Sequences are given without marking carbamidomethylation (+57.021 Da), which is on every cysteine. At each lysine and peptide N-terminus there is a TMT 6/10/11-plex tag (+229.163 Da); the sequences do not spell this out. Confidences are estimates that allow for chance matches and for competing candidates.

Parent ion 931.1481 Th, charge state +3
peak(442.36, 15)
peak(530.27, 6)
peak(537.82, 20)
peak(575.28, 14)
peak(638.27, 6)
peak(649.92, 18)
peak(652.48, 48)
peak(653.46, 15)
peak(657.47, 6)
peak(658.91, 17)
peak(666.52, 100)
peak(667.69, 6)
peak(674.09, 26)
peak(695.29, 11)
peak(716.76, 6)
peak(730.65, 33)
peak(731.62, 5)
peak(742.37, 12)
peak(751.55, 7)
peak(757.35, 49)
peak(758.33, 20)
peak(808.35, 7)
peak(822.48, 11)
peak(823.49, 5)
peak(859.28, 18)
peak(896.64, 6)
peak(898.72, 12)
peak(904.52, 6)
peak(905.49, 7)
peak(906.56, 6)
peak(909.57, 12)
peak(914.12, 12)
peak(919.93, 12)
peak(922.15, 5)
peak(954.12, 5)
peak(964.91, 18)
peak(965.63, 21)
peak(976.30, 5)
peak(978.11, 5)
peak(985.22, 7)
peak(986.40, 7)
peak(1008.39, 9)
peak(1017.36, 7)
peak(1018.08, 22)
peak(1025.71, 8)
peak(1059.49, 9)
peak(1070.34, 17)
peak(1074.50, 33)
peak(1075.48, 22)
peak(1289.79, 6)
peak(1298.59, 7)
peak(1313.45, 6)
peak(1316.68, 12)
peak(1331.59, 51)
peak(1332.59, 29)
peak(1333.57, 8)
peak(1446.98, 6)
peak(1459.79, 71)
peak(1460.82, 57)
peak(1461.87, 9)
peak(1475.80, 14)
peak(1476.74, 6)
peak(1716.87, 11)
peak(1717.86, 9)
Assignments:
y13++	666.52
b13+	1459.79
b13+ isotope	1460.82
b4+	652.48
b13++	730.65
b20++	1074.50
b12++	674.09
y10+	1075.48
y7+	758.33
b16++	859.28
y22++	1070.34
b4+ isotope	653.46
b2+	442.36
b16+	1716.87
b6+	822.48
b16+ isotope	1717.86
y8+	905.49
b11+	1289.79
b6+ isotope	823.49
Top hit: IVPLP[Oxidation]GPP[Oxidation]GAEGLP[Oxidation]GSP[Oxidation]GFP[Oxidation]GP[Oxidation]QGDR
Chance of being right: 35%
Neutral mass: 2790.422 Da

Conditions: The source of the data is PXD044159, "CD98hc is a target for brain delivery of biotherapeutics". The biological source of the sample is Homo sapiens. The study engineers an Fc-based transport vehicle binding CD98hc (SLC3A2) to carry antibodies across the blood-brain barrier, and characterises its kinetics and biodistribution in knock-in mice and cynomolgus monkeys. These runs are TMT-multiplexed proteomics of isolated brain vessels (capillaries), likely used to profile membrane transporter targets such as CD98hc at the blood-brain barrier. The runs are two TMT sets, each split into 8 high-pH fractions. The proteins had been digested by trypsin. Mass spectrometer: Orbitrap Fusion. Fragmentation method: CID. The fragment scans are low resolution (about ±0.5 m/z).